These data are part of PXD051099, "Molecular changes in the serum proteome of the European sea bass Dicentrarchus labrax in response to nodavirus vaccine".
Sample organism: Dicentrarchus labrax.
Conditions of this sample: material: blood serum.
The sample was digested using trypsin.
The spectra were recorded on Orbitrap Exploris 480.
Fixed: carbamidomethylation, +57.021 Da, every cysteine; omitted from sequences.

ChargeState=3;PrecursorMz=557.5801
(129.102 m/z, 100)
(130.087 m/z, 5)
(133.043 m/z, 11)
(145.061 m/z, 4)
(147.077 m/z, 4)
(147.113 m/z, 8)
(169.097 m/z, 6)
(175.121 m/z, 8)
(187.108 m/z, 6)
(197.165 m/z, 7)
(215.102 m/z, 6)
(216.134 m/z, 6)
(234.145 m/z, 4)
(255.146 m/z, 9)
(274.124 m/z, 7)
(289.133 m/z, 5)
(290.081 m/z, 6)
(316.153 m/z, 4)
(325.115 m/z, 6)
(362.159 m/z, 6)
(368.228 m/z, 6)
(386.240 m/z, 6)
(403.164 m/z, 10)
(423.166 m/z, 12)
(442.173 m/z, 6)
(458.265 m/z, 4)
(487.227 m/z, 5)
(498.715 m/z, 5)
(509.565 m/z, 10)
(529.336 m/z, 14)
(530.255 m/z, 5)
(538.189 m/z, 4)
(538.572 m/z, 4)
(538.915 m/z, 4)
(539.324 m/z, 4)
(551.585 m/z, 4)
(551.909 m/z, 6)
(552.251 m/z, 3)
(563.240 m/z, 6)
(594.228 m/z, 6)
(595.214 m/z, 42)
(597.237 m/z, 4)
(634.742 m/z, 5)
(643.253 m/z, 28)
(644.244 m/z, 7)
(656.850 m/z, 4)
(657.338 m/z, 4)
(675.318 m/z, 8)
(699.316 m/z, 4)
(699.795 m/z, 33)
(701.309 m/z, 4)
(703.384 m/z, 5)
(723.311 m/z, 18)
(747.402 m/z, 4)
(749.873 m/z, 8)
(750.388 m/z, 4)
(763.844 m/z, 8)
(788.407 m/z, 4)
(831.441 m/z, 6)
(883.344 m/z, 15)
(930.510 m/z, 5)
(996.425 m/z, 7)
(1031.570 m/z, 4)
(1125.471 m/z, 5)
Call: no confident match